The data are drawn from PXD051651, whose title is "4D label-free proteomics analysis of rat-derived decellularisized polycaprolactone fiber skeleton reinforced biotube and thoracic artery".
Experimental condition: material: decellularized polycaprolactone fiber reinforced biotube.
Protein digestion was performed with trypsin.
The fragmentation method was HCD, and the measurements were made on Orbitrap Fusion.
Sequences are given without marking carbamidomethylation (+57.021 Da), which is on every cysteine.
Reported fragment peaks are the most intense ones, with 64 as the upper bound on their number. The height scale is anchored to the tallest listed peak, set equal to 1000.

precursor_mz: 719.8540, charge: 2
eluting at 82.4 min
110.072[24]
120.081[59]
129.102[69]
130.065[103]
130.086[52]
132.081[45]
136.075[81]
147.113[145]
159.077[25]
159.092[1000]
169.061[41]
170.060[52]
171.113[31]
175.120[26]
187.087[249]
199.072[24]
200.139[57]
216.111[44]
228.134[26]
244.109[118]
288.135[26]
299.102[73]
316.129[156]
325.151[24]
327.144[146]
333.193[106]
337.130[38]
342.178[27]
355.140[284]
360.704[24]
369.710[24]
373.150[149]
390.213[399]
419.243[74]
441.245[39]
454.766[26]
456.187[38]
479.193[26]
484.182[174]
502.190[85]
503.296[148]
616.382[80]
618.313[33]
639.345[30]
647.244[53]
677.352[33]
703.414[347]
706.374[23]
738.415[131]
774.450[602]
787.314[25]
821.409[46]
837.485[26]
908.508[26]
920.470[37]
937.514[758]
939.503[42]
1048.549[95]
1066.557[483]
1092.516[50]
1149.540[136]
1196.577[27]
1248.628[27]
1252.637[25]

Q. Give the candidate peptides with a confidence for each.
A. EGWEYASLIGWK
Probability correct: 0.99

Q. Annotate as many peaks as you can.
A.
ion	m/z
y1 +K	147.113
y2 +W	333.193
y3 +G	390.213
y4 +I	503.296
y5 +L	616.382
y6 +S	703.414
y7 +A	774.450
y8 +Y	937.514
y9 +E	1066.557
y10 +W	1252.637
b3 +EGW	373.150
b4 +E	502.190
y1-H2O	129.102
y1-NH3	130.086
y9-H2O	1048.549
y10-NH3++	618.313
b2-H2O	169.061
b3-H2O	355.140
b4-H2O	484.182
b5-H2O	647.244
a2	159.077
int IG	171.113
int GW-CO	216.111
int GW	244.109
int WE-CO	288.135
int WE	316.129
int WEY	479.193
Y immonium	136.075
W immonium	159.092
Likely also present: QNVVPTVVAVGGDVDMDVLTK [z=3] - b3 342.178, b4 441.245, b6 639.345, b7 738.415, y7 821.409, b8 837.485, y8 920.470, y10 1092.516, y11 1149.540